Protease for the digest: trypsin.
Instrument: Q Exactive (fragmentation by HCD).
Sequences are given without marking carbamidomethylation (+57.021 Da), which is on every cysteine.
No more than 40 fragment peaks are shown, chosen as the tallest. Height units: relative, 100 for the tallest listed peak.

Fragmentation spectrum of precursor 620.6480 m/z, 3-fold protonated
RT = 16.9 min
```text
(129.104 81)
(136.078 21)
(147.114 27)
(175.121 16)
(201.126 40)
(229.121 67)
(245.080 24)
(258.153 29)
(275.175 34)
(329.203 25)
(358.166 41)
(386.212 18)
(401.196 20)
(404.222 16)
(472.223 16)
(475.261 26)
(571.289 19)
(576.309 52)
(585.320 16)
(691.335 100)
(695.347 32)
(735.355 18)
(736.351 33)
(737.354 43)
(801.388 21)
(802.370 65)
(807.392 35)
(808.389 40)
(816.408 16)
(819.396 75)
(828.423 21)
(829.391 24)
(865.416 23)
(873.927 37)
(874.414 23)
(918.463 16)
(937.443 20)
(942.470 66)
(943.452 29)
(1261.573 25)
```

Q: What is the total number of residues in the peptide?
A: Residue count: 16.

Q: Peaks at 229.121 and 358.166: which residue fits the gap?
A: Peak-to-peak difference 129.045; matches glutamate (E), residue mass 129.043.

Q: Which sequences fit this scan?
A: IDEIKNDNVQDTAEQK
Certainty: 0.99

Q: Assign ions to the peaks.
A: y1-H2O 129.104, y1 147.114, a2 201.126, b2 229.121, internal DE 245.080, y2-NH3 258.153, y2 275.175, b3 358.166, y3-H2O 386.212, y7-H2O(2+) 401.196, y3 404.222, internal KNDN 472.223, y4 475.261, y5 576.309, y6 691.335, y12(2+) 695.347, y7-H2O 801.388, y7-NH3 802.370, y14-H2O(2+) 807.392, y14(2+) 816.408, y7 819.396, b7 828.423, y15-NH3(2+) 865.416, y15(2+) 873.927, y8 918.463, b8 942.470, y11 1261.573

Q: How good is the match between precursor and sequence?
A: A theoretical m/z of 620.6376 puts the error at +16.8 ppm.

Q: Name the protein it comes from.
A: Tumor necrosis factor receptor superfamily member 6 (FAS, P25445), residues 259 to 274.

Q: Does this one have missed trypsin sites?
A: 1; cleavage was missed after K5.

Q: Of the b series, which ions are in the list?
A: b2, b3, b7 and b8.